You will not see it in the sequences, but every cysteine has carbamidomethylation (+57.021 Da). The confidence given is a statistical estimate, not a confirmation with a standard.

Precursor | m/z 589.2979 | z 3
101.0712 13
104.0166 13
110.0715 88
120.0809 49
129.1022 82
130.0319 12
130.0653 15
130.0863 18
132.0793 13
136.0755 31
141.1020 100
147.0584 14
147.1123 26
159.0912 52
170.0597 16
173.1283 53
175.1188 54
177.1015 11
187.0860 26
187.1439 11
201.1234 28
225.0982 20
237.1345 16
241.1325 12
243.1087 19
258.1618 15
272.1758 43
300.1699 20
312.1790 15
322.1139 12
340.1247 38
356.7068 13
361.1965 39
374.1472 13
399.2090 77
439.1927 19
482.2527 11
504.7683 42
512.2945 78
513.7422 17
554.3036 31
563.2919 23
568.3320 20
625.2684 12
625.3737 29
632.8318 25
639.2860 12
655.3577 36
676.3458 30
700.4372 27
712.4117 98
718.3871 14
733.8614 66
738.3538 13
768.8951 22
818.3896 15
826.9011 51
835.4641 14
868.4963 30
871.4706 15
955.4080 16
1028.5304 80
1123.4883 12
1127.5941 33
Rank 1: LWDSHVCGVSLLSHR
Probability correct: 99%
Mods: only the fixed ones; Chemical formula: C77H120N24O22S; Precursor mass error: -0.6 ppm; Share of listed intensity explained: 58%
Interpreted peaks:
101.0712 13 unknown
104.0166 13 unknown
110.0715 88 Imm-H
120.0809 49 unknown
129.1022 82 unknown
130.0319 12 unknown
130.0653 15 unknown
130.0863 18 unknown
132.0793 13 unknown
136.0755 31 unknown
141.1020 100 unknown
147.0584 14 unknown
147.1123 26 unknown
159.0912 52 Imm-W
170.0597 16 unknown
173.1283 53 internal SL-28
175.1188 54 y1
177.1015 11 unknown
187.0860 26 unknown
187.1439 11 unknown
201.1234 28 internal SL
225.0982 20 internal SH
237.1345 16 internal HV
241.1325 12 unknown
243.1087 19 unknown
258.1618 15 unknown
272.1758 43 a2
300.1699 20 b2
312.1790 15 y2
322.1139 12 internal DSH-18
340.1247 38 internal DSH
356.7068 13 y6^2+
361.1965 39 unknown
374.1472 13 unknown
399.2090 77 y3
439.1927 19 internal DSHV
482.2527 11 unknown
504.7683 42 unknown
512.2945 78 y4
513.7422 17 unknown
554.3036 31 unknown
563.2919 23 unknown
568.3320 20 unknown
625.2684 12 unknown
625.3737 29 y5
632.8318 25 y11^2+
639.2860 12 b5
655.3577 36 unknown
676.3458 30 y12^2+
700.4372 27 unknown
712.4117 98 y6
718.3871 14 unknown
733.8614 66 y13^2+
738.3538 13 b6
768.8951 22 unknown
818.3896 15 y14-17^2+
826.9011 51 y14^2+
835.4641 14 unknown
868.4963 30 y8
871.4706 15 unknown
955.4080 16 b8
1028.5304 80 y9
1123.4883 12 b10-18
1127.5941 33 y10

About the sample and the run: The analysed material came from Homo sapiens. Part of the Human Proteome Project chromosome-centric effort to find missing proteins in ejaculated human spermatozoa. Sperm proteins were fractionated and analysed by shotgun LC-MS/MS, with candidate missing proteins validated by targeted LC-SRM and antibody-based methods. Experimental condition: material: ejaculated spermatozoa. Protein digestion was performed with trypsin. Acquired with HCD fragmentation.